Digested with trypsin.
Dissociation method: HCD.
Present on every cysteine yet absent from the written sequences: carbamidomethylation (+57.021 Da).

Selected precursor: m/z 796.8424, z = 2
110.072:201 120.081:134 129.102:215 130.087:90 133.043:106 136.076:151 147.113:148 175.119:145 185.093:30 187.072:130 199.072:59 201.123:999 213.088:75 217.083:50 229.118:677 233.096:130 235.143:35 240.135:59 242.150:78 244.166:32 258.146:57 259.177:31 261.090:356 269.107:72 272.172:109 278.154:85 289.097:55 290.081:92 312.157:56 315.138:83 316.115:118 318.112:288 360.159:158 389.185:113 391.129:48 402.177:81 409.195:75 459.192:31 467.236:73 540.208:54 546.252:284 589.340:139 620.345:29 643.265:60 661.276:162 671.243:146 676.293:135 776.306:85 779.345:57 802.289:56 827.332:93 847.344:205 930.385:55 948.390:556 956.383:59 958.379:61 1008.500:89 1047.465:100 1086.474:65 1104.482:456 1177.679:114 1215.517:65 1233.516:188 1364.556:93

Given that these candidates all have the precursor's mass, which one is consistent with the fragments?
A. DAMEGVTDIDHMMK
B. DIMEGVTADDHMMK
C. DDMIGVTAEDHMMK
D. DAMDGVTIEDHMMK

Candidate B, DIMEGVTADDHMMK. For the b and y ions, the match counts are 7 for A, 14 for B, 5 for C and 7 for D.

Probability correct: 99%
Matched peaks: {"110.072": "H immonium", "129.102": "y(1)-H2O", "130.087": "y(1)-NH3", "147.113": "y(1)", "187.072": "int. EG", "201.123": "a(2)", "229.118": "b(2)", "233.096": "int. ME-CO", "240.135": "int. GVT-H2O", "258.146": "int. GVT", "261.090": "int. ME", "269.107": "int. HM", "278.154": "y(2)", "318.112": "int. MEG", "360.159": "b(3)", "409.195": "y(3)", "546.252": "y(4)", "643.265": "y(5)-H2O", "661.276": "y(5)", "776.306": "y(6)", "847.344": "y(7)", "930.385": "y(8)-H2O", "948.390": "y(8)", "1047.465": "y(9)", "1086.474": "y(10)-H2O", "1104.482": "y(10)", "1215.517": "y(11)-H2O", "1233.516": "y(11)", "1364.556": "y(12)"}